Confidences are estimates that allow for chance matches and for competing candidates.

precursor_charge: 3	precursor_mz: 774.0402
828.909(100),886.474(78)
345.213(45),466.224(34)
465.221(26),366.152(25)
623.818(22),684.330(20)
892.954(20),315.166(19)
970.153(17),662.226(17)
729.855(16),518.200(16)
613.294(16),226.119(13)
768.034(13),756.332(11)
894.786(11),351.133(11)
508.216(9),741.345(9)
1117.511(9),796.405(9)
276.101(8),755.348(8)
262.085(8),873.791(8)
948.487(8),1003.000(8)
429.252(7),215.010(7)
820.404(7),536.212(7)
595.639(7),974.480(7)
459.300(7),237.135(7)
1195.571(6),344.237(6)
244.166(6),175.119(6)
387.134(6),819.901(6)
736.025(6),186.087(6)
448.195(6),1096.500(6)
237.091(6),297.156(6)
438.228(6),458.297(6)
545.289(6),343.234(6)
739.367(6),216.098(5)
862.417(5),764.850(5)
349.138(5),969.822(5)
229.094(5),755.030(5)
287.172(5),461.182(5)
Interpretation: GGGGSGYKPTPDQYQSQPRPSR
ID confidence: strong, 90%
PTMs: none
Molecular formula: C98H150N32O34
Calculated mass: 2319.0992 Da
Mass error: -0.2 ppm
Share of listed intensity explained: 31%
Bond coverage: 10 of 21
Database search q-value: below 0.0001
Protein: Ankyrin repeat protein (Esi_0105_0006, D7FH38)
Location: 559-580
Taxon: Ectocarpus siliculosus
Stretches of unproven order: P9-T10, P11-D12, Q13-S21
Marked peaks:
- y14^2+, 828.909
- y10^2+, 623.818
- y15^2+, 892.954
- y12^2+, 729.855
- b7-18, 518.200
- precursor-18^3+, 768.034
- a7, 508.216
- y17^2+, 1003.000
- y14-17^2+, 820.404
- b7, 536.212
- y16^2+, 974.480
- y1, 175.119
- y14-18^2+, 819.901
- y20^3+, 736.025
- b4, 229.094
- y21^3+, 755.030

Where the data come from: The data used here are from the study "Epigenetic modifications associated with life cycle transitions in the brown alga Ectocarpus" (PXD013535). Derived from Ectocarpus siliculosus. The sample: strain: Ec32; material: histones from isolated nuclei; extract: acid-extracted histones, SDS-PAGE gel band, protease digest. The peptides come from proteins digested with trypsin. Spectra were recorded on Q Exactive HF-X using HCD fragmentation.